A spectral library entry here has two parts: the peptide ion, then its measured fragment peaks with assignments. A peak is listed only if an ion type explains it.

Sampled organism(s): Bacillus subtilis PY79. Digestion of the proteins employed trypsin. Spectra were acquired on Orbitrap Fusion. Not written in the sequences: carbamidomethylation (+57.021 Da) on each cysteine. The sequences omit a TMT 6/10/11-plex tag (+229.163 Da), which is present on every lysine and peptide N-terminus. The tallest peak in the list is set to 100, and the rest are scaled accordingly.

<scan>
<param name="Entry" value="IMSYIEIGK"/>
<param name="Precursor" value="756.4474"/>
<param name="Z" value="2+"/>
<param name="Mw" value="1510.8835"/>
<productMz>1169.647 1136.628 1079.603 1038.605 966.520 951.573 938.527 837.476 809.480 788.510 724.393 706.383 696.399 675.426 657.418 561.329 546.383 543.319 533.333 493.229 474.296 446.302 433.299 382.145 376.277 364.133 343.255 315.260 230.171 136.076</productMz>
<int>20 4 7 11 43 10 6 22 3 11 29 7 14 16 5 26 18 4 4 3 21 4 30 3 22 4 31 28 100 7</int>
<annotation>"y8" "b8" "b7" "y7" "b6" "y6" "a6" "b5" "a5" "y5" "b4" "b4-H2O" "a4" "y4" "y4-H2O" "b3" "y3" "b3-H2O" "a3" "int. SYIE" "b2" "a2" "y2" "int. MSY" "y1" "int. MSY-H2O" "b1" "a1" "tag ion" "immonium Y"</annotation>
</scan>
Reliability: 0.99